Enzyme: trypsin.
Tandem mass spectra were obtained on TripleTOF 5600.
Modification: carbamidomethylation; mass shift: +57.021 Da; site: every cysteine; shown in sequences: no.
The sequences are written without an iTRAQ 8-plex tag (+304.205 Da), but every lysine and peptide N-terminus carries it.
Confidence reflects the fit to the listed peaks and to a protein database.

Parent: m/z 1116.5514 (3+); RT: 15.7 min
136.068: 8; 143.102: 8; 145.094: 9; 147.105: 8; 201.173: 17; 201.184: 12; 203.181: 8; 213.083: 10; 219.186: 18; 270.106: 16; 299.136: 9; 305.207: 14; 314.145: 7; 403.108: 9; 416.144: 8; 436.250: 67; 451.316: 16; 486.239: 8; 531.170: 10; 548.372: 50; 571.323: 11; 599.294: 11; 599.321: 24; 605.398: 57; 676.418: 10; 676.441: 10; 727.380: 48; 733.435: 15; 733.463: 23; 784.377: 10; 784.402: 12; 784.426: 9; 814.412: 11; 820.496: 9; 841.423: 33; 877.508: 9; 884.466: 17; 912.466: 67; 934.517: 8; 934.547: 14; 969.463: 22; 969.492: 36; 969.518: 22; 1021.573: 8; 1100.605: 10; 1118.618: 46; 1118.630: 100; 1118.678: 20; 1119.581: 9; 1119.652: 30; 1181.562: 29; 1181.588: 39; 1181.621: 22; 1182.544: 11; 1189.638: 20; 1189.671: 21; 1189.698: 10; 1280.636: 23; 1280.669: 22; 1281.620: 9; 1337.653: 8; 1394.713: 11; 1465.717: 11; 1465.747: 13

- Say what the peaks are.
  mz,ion
436.25,b1
912.47,b6
605.40,y3
548.37,y2
727.38,b3
1118.62,y10
841.42,b5
1181.56,b9
599.32,b2
1280.64,b10
733.46,y5
969.46,b7
1189.64,y11
884.47,a6
451.32,y1
784.40,b4
571.32,a2
1465.72,b13
676.42,y4
1100.61,y10-H2O
299.14,PSGG internal
820.50,y6
877.51,y7
1337.65,b11
1021.57,y9
934.52,y8
314.15,QGGA internal

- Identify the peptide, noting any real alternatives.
  MYQGGAGPDVGGAGAGDDDYAPSGGSGAGPK, very strong

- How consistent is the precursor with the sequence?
  Error in ppm: +21.0 (calculated m/z 1116.5280).

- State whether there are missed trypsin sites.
  The peptide contains none.